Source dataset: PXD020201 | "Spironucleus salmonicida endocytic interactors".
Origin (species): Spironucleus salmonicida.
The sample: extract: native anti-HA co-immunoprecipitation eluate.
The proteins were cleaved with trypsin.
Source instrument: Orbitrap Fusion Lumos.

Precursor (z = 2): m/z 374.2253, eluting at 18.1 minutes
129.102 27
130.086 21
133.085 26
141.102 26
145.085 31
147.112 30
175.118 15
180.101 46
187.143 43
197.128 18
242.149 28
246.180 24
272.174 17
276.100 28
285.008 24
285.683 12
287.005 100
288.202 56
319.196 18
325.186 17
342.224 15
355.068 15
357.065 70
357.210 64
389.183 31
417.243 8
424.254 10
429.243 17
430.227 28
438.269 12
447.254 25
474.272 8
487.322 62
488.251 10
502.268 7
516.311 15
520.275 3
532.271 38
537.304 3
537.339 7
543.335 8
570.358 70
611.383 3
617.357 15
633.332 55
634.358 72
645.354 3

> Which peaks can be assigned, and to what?
147.112 [y1], 246.180 [y2], 487.322 [y5], 634.358 [y6], 389.183 [b4], 502.268 [b5], 129.102 [y1-H2O], 130.086 [y1-NH3], 570.358 [y6-CH4SO], 197.128 [b2-CH4SO], 325.186 [b4-CH4SO], 438.269 [b5-CH4SO], 537.339 [b6-CH4SO], 474.272 [a5], 342.224 [parent-CH4SO++]

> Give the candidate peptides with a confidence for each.
IM(ox)GALVK [near certain, 98%]

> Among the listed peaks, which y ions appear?
y1, y2, y5 and y6.

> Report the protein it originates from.
Outer-arm dynein gamma (SS50377_25678, A0A9P8RWI0), residues 1328 to 1334; it is shared, with other genes numbering 1.

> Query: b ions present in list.
b4 and b5.

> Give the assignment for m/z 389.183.
Assignment for m/z 389.183: b4, i.e. the first 4 residues (IMGA), charge 1+.